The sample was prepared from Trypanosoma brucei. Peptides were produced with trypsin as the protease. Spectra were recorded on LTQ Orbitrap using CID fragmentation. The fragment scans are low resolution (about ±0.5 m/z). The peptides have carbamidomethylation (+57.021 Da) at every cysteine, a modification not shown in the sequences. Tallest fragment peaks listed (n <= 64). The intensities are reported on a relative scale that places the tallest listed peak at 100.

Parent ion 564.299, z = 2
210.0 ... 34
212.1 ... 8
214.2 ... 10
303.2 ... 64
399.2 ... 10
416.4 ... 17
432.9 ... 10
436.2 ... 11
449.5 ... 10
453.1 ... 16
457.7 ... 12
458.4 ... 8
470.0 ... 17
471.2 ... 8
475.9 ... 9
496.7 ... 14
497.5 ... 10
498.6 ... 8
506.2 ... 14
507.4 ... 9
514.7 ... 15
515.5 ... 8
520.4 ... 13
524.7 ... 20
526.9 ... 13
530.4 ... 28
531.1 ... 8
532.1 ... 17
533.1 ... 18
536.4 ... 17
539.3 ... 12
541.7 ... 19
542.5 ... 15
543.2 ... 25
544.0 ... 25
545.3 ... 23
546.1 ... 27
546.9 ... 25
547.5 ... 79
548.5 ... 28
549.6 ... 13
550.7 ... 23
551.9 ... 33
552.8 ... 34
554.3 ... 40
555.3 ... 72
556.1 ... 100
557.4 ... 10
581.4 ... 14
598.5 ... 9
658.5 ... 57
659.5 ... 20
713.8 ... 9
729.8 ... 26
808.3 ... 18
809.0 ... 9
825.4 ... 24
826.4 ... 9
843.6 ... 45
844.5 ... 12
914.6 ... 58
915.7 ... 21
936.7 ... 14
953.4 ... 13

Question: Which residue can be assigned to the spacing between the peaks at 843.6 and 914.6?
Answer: The spacing of 71.0 matches alanine (A), whose residue mass is 71.0.

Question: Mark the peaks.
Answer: {"y3 +GAR": 303.2, "y4 +I": 416.4, "y5 +N": 530.4, "y6 +Q": 658.5, "y8 +NA": 843.6, "y9 +A": 914.6, "b2 +VN": 214.2, "b4 +AN": 399.2, "b6 +AQ": 598.5, "b6-NH3": 581.4, "parent-H2O^2": 555.3, "y6 iso1": 659.5, "y8 iso1": 844.5, "y9 iso1": 915.7}

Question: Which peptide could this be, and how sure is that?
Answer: VNANAQNIGAR
Match probability: 0.99

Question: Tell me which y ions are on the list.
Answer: y3, y4, y5, y6, y8 and y9.

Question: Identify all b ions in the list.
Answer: b2, b4 and b6.

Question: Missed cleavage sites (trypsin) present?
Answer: No site was missed.

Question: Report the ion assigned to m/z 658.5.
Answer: The identity of the m/z 658.5 peak is y6: the last 6 residues (QNIGAR), charge 1+.